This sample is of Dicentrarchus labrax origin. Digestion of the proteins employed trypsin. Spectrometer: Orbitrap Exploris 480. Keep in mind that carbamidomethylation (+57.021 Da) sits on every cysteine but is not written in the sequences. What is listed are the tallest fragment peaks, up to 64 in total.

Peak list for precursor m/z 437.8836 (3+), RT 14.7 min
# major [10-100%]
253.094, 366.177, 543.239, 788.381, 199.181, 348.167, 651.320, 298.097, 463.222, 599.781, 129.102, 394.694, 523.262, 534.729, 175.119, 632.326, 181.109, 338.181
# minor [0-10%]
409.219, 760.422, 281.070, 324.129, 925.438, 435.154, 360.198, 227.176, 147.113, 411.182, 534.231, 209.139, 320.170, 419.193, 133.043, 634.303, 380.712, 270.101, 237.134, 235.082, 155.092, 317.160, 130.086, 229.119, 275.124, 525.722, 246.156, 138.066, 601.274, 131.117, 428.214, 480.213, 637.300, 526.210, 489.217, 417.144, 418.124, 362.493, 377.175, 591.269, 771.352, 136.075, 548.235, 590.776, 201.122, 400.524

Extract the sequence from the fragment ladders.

The precursor appears at m/z 437.8836 with charge 3+; its neutral mass is 1310.629 Da.

Stepping through the y ions from the C-terminus, beginning from water plus a proton (19.018):
y1 175.119: +156.101 = R
y2 246.156: +71.037 = A
y3 360.198: +114.042 = N
y4 523.262: +163.064 = Y
y5 651.320: +128.058 = Q
y6 788.381: +137.061 = H
y7 925.438: +137.057 = H
The last y ion falls 386.20 short of MH+, which corresponds to an open gap

So far the sequence reads {386.20}HHQYNAR, with masses in place of the unread parts.

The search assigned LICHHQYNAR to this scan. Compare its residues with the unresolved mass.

386.20 = LIC[Carbamidomethyl] (calculated 386.199)
The whole peptide comes to 1310.630 Da, against 1310.629 measured.

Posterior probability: 0.99
Interpreted peaks: 133.04: immonium C(cam), 136.08: immonium Y, 175.12: y1, 199.18: a2, 227.18: b2, 246.16: y2, 270.10: int. CH-CO, 275.12: int. HH, 298.10: int. CH, 360.20: y3, 362.49: y8+++, 394.69: y6++, 411.18: int. ICH, 435.15: int. CHH, 463.22: y7++, 523.26: y4, 534.73: y8-NH3++, 543.24: y8++, 591.27: y9-NH3++, 599.78: y9++, 651.32: y5, 771.35: y6-NH3, 788.38: y6, 925.44: y7